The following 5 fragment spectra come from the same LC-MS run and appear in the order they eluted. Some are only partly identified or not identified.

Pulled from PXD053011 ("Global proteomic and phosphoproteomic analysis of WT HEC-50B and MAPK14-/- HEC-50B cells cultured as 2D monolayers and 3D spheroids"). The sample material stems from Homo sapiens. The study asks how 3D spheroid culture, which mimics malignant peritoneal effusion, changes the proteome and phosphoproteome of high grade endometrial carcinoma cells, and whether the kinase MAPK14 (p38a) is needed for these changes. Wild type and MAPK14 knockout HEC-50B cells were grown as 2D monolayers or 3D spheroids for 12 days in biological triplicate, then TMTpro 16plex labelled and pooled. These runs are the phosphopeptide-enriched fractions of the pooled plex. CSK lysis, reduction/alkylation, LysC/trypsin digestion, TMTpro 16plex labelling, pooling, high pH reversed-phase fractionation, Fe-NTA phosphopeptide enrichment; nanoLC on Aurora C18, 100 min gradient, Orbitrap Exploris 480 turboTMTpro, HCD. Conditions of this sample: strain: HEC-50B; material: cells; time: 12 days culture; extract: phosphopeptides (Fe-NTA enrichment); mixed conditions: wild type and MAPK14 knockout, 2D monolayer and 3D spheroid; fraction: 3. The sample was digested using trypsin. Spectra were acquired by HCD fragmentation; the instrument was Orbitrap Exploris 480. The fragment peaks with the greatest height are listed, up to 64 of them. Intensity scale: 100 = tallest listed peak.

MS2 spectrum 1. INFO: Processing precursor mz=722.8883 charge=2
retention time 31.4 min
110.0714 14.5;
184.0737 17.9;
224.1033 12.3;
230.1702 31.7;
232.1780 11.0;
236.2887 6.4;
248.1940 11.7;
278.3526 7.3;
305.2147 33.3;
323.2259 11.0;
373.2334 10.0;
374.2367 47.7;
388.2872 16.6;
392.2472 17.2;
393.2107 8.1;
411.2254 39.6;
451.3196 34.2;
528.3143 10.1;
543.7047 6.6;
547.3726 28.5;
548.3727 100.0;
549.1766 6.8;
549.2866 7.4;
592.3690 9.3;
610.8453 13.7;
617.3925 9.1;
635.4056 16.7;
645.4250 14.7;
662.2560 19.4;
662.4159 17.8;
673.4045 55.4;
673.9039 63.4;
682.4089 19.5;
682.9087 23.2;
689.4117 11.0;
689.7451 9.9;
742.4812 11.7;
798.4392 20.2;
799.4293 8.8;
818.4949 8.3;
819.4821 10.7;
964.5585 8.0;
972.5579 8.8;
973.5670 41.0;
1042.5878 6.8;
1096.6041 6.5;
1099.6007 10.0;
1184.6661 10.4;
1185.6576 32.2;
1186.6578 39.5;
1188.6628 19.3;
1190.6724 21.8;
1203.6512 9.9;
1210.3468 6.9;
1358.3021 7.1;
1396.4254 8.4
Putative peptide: (+304.21)-S(+79.97)PGPSSPK(+304.21) (high)
Peak labels:
110.0714 14.5 = ?;
184.0737 17.9 = ?;
224.1033 12.3 = ?;
230.1702 31.7 = ?;
232.1780 11.0 = ?;
236.2887 6.4 = ?;
248.1940 11.7 = ?;
278.3526 7.3 = ?;
305.2147 33.3 = intact tag;
323.2259 11.0 = ?;
373.2334 10.0 = ?;
374.2367 47.7 = ?;
388.2872 16.6 = ?;
392.2472 17.2 = ?;
393.2107 8.1 = ?;
411.2254 39.6 = ?;
451.3196 34.2 = y1;
528.3143 10.1 = b3-H3PO4;
543.7047 6.6 = ?;
547.3726 28.5 = ?;
548.3727 100.0 = y2;
549.1766 6.8 = ?;
549.2866 7.4 = ?;
592.3690 9.3 = ?;
610.8453 13.7 = ?;
617.3925 9.1 = y3-H2O;
635.4056 16.7 = y3;
645.4250 14.7 = ?;
662.2560 19.4 = ?;
662.4159 17.8 = ?;
673.4045 55.4 = ?;
673.9039 63.4 = precursor-H3PO4^2;
682.4089 19.5 = ?;
682.9087 23.2 = ?;
689.4117 11.0 = ?;
689.7451 9.9 = ?;
742.4812 11.7 = ?;
798.4392 20.2 = ?;
799.4293 8.8 = b6-H3PO4;
818.4949 8.3 = ?;
819.4821 10.7 = y5;
964.5585 8.0 = ?;
972.5579 8.8 = ?;
973.5670 41.0 = y7;
1042.5878 6.8 = ?;
1096.6041 6.5 = ?;
1099.6007 10.0 = ?;
1184.6661 10.4 = ?;
1185.6576 32.2 = ?;
1186.6578 39.5 = ?;
1188.6628 19.3 = ?;
1190.6724 21.8 = ?;
1203.6512 9.9 = ?;
1210.3468 6.9 = ?;
1358.3021 7.1 = ?;
1396.4254 8.4 = ?

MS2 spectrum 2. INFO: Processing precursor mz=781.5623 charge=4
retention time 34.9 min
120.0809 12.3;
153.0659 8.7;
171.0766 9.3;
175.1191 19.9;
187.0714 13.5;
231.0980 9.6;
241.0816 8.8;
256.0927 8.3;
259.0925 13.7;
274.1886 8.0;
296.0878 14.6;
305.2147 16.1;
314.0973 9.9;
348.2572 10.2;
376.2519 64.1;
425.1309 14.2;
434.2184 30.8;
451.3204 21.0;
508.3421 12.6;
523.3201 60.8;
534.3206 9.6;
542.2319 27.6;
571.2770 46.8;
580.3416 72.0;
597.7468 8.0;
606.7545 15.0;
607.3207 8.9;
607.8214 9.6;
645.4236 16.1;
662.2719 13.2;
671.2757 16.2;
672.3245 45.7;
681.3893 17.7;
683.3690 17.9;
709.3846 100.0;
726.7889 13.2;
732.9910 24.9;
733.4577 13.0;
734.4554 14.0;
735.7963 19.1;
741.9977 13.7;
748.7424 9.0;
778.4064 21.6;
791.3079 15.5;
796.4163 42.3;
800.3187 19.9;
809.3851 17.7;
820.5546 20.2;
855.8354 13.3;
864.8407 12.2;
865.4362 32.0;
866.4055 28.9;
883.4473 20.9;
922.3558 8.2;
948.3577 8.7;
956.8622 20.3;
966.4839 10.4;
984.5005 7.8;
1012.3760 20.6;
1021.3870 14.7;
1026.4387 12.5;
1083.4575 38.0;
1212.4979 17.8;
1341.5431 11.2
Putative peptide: (+304.21)-AFGESSTES(+79.97)DEEEEEGC(+57.02)GHTHC(+57.02)VR (high)
Peak labels:
120.0809 12.3 = immonium F;
153.0659 8.7 = ?;
171.0766 9.3 = ?;
175.1191 19.9 = y1;
187.0714 13.5 = internal GE;
231.0980 9.6 = internal TE;
241.0816 8.8 = internal EE-H2O;
256.0927 8.3 = ?;
259.0925 13.7 = internal EE;
274.1886 8.0 = y2;
296.0878 14.6 = ?;
305.2147 16.1 = intact tag;
314.0973 9.9 = ?;
348.2572 10.2 = a1;
376.2519 64.1 = b1;
425.1309 14.2 = ?;
434.2184 30.8 = y3;
451.3204 21.0 = ?;
508.3421 12.6 = ?;
523.3201 60.8 = b2;
534.3206 9.6 = ?;
542.2319 27.6 = y9^2;
571.2770 46.8 = y4;
580.3416 72.0 = b3;
597.7468 8.0 = y10-H2O^2;
606.7545 15.0 = y10^2;
607.3207 8.9 = ?;
607.8214 9.6 = ?;
645.4236 16.1 = ?;
662.2719 13.2 = y11-H2O^2;
671.2757 16.2 = y11^2;
672.3245 45.7 = y5;
681.3893 17.7 = a4;
683.3690 17.9 = ?;
709.3846 100.0 = b4;
726.7889 13.2 = y12-H2O^2;
732.9910 24.9 = ?;
733.4577 13.0 = ?;
734.4554 14.0 = ?;
735.7963 19.1 = y12^2;
741.9977 13.7 = ?;
748.7424 9.0 = ?;
778.4064 21.6 = b5-H2O;
791.3079 15.5 = y13-H2O^2;
796.4163 42.3 = b5;
800.3187 19.9 = y13^2;
809.3851 17.7 = y6;
820.5546 20.2 = ?;
855.8354 13.3 = y14-H2O^2;
864.8407 12.2 = y14^2;
865.4362 32.0 = b6-H2O;
866.4055 28.9 = y7;
883.4473 20.9 = b6;
922.3558 8.2 = y15^2;
948.3577 8.7 = ?;
956.8622 20.3 = y16-H3PO4^2;
966.4839 10.4 = b7-H2O;
984.5005 7.8 = b7;
1012.3760 20.6 = ?;
1021.3870 14.7 = y17-H3PO4^2;
1026.4387 12.5 = y8;
1083.4575 38.0 = y9;
1212.4979 17.8 = y10;
1341.5431 11.2 = y11

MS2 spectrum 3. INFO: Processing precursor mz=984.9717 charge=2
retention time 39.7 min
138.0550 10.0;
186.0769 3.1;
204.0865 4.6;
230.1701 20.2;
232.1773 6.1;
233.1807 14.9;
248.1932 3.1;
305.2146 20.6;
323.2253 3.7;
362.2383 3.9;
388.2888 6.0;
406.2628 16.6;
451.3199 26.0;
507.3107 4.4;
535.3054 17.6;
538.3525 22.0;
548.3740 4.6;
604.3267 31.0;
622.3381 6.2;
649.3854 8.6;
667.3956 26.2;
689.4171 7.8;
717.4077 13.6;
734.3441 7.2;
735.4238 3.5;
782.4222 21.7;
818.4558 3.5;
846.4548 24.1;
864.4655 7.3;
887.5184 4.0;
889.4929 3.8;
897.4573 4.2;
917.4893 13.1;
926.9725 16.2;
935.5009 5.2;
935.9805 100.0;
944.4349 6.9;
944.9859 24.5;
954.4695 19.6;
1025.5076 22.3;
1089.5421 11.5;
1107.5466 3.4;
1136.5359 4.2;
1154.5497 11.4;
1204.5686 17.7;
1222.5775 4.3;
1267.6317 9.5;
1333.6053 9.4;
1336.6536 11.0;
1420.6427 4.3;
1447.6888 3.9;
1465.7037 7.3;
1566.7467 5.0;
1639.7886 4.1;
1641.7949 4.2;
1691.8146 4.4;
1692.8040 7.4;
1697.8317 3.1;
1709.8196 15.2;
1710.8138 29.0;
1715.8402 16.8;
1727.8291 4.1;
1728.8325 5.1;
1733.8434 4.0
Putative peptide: (+304.21)-TES(+79.97)LEAGDDESK(+304.21) (high)
Peak labels:
138.0550 10.0 = ?;
186.0769 3.1 = ?;
204.0865 4.6 = ?;
230.1701 20.2 = ?;
232.1773 6.1 = ?;
233.1807 14.9 = ?;
248.1932 3.1 = ?;
305.2146 20.6 = intact tag;
323.2253 3.7 = ?;
362.2383 3.9 = ?;
388.2888 6.0 = ?;
406.2628 16.6 = b1;
451.3199 26.0 = y1;
507.3107 4.4 = a2;
535.3054 17.6 = b2;
538.3525 22.0 = y2;
548.3740 4.6 = ?;
604.3267 31.0 = b3-H3PO4;
622.3381 6.2 = ?;
649.3854 8.6 = y3-H2O;
667.3956 26.2 = y3;
689.4171 7.8 = ?;
717.4077 13.6 = b4-H3PO4;
734.3441 7.2 = ?;
735.4238 3.5 = ?;
782.4222 21.7 = y4;
818.4558 3.5 = ?;
846.4548 24.1 = b5-H3PO4;
864.4655 7.3 = ?;
887.5184 4.0 = ?;
889.4929 3.8 = ?;
897.4573 4.2 = y5;
917.4893 13.1 = b6-H3PO4;
926.9725 16.2 = ?;
935.5009 5.2 = ?;
935.9805 100.0 = precursor-H3PO4^2;
944.4349 6.9 = b5;
944.9859 24.5 = ?;
954.4695 19.6 = y6;
1025.5076 22.3 = y7;
1089.5421 11.5 = b8-H3PO4;
1107.5466 3.4 = ?;
1136.5359 4.2 = y8-H2O;
1154.5497 11.4 = y8;
1204.5686 17.7 = b9-H3PO4;
1222.5775 4.3 = ?;
1267.6317 9.5 = y9;
1333.6053 9.4 = b10-H3PO4;
1336.6536 11.0 = y10-H3PO4;
1420.6427 4.3 = b11-H3PO4;
1447.6888 3.9 = ?;
1465.7037 7.3 = y11-H3PO4;
1566.7467 5.0 = ?;
1639.7886 4.1 = ?;
1641.7949 4.2 = ?;
1691.8146 4.4 = ?;
1692.8040 7.4 = ?;
1697.8317 3.1 = ?;
1709.8196 15.2 = ?;
1710.8138 29.0 = ?;
1715.8402 16.8 = ?;
1727.8291 4.1 = ?;
1728.8325 5.1 = ?;
1733.8434 4.0 = ?

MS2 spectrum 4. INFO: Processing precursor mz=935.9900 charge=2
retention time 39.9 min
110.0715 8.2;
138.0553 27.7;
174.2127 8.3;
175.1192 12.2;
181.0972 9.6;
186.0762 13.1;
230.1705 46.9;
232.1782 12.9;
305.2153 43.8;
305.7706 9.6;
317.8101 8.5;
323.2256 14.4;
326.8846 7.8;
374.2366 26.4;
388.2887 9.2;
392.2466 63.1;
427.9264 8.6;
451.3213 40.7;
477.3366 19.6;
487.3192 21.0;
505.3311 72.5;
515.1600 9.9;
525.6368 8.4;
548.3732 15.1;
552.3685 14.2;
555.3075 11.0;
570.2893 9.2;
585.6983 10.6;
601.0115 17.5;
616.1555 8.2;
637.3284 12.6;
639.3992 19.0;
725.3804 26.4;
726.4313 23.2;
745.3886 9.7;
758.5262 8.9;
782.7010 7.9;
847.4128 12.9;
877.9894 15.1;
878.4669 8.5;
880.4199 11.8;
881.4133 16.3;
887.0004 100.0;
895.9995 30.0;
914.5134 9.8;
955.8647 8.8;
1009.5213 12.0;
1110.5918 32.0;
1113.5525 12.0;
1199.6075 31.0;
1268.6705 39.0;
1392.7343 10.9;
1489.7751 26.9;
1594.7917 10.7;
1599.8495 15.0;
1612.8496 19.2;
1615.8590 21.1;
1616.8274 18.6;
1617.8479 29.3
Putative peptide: (+304.21)-SLPS(+79.97)TSSTSSTK(+304.21) (low) or (+304.21)-SLPST(+79.97)SSTSSTK(+304.21) (very low) or (+304.21)-SLPSTS(+79.97)STSSTK(+304.21) (very low)
Positional isomers that this scan does not fully resolve.
Peak labels, taking the likeliest candidate:
110.0715 8.2 = ?;
138.0553 27.7 = ?;
174.2127 8.3 = ?;
175.1192 12.2 = ?;
181.0972 9.6 = ?;
186.0762 13.1 = ?;
230.1705 46.9 = ?;
232.1782 12.9 = ?;
305.2153 43.8 = intact tag;
305.7706 9.6 = ?;
317.8101 8.5 = ?;
323.2256 14.4 = ?;
326.8846 7.8 = ?;
374.2366 26.4 = ?;
388.2887 9.2 = ?;
392.2466 63.1 = b1;
427.9264 8.6 = ?;
451.3213 40.7 = y1;
477.3366 19.6 = a2;
487.3192 21.0 = b2-H2O;
505.3311 72.5 = b2;
515.1600 9.9 = ?;
525.6368 8.4 = ?;
548.3732 15.1 = ?;
552.3685 14.2 = y2;
555.3075 11.0 = ?;
570.2893 9.2 = ?;
585.6983 10.6 = ?;
601.0115 17.5 = ?;
616.1555 8.2 = ?;
637.3284 12.6 = ?;
639.3992 19.0 = y3;
725.3804 26.4 = ?;
726.4313 23.2 = y4;
745.3886 9.7 = ?;
758.5262 8.9 = ?;
782.7010 7.9 = ?;
847.4128 12.9 = ?;
877.9894 15.1 = ?;
878.4669 8.5 = ?;
880.4199 11.8 = ?;
881.4133 16.3 = ?;
887.0004 100.0 = precursor-H3PO4^2;
895.9995 30.0 = ?;
914.5134 9.8 = y6;
955.8647 8.8 = ?;
1009.5213 12.0 = ?;
1110.5918 32.0 = ?;
1113.5525 12.0 = ?;
1199.6075 31.0 = ?;
1268.6705 39.0 = y10-H3PO4;
1392.7343 10.9 = ?;
1489.7751 26.9 = ?;
1594.7917 10.7 = ?;
1599.8495 15.0 = ?;
1612.8496 19.2 = ?;
1615.8590 21.1 = ?;
1616.8274 18.6 = ?;
1617.8479 29.3 = ?

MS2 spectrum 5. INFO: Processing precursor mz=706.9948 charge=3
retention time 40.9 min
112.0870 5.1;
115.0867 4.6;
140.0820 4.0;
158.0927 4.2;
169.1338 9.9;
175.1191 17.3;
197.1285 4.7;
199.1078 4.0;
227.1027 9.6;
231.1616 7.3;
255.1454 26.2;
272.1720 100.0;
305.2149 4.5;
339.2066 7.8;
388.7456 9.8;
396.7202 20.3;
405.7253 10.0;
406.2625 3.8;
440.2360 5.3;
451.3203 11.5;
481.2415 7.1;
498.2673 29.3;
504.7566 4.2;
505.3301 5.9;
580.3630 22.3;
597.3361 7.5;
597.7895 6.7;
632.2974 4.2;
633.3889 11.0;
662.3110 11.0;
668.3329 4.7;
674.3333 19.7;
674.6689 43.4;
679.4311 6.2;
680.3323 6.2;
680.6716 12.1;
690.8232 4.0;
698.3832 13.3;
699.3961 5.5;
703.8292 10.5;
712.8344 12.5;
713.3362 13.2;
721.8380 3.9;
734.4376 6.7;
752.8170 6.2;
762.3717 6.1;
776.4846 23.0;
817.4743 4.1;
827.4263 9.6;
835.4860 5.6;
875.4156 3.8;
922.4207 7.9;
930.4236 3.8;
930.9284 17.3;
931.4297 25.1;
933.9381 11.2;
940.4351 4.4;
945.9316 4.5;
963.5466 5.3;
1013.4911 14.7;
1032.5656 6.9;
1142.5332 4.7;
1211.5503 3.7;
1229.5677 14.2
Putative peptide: (+304.21)-RFS(+79.97)DSEGEETVPEPR (high)
Peak labels:
112.0870 5.1 = immonium R-NH3;
115.0867 4.6 = ?;
140.0820 4.0 = ?;
158.0927 4.2 = y1-NH3;
169.1338 9.9 = internal VP-CO;
175.1191 17.3 = y1;
197.1285 4.7 = internal VP;
199.1078 4.0 = internal PE-CO;
227.1027 9.6 = internal PE;
231.1616 7.3 = b1^2;
255.1454 26.2 = y2-NH3;
272.1720 100.0 = y2;
305.2149 4.5 = intact tag;
339.2066 7.8 = b3-H3PO4^2;
388.7456 9.8 = ?;
396.7202 20.3 = b4-H3PO4^2;
405.7253 10.0 = ?;
406.2625 3.8 = ?;
440.2360 5.3 = b5-H3PO4^2;
451.3203 11.5 = ?;
481.2415 7.1 = y4-NH3;
498.2673 29.3 = y4;
504.7566 4.2 = b6-H3PO4^2;
505.3301 5.9 = ?;
580.3630 22.3 = ?;
597.3361 7.5 = y5;
597.7895 6.7 = b8-H3PO4^2;
632.2974 4.2 = ?;
633.3889 11.0 = ?;
662.3110 11.0 = b9-H3PO4^2;
668.3329 4.7 = ?;
674.3333 19.7 = precursor-H3PO4^3;
674.6689 43.4 = precursor-H3PO4^3 iso1;
679.4311 6.2 = ?;
680.3323 6.2 = ?;
680.6716 12.1 = ?;
690.8232 4.0 = ?;
698.3832 13.3 = y6;
699.3961 5.5 = ?;
703.8292 10.5 = ?;
712.8344 12.5 = b10-H3PO4^2;
713.3362 13.2 = b10-H3PO4^2 iso1;
721.8380 3.9 = ?;
734.4376 6.7 = ?;
752.8170 6.2 = b10-H2O^2;
762.3717 6.1 = b11-H3PO4^2;
776.4846 23.0 = ?;
817.4743 4.1 = ?;
827.4263 9.6 = y7;
835.4860 5.6 = ?;
875.4156 3.8 = b13-H3PO4^2;
922.4207 7.9 = ?;
930.4236 3.8 = ?;
930.9284 17.3 = ?;
931.4297 25.1 = ?;
933.9381 11.2 = ?;
940.4351 4.4 = ?;
945.9316 4.5 = ?;
963.5466 5.3 = ?;
1013.4911 14.7 = y9;
1032.5656 6.9 = ?;
1142.5332 4.7 = y10;
1211.5503 3.7 = y11-H2O;
1229.5677 14.2 = y11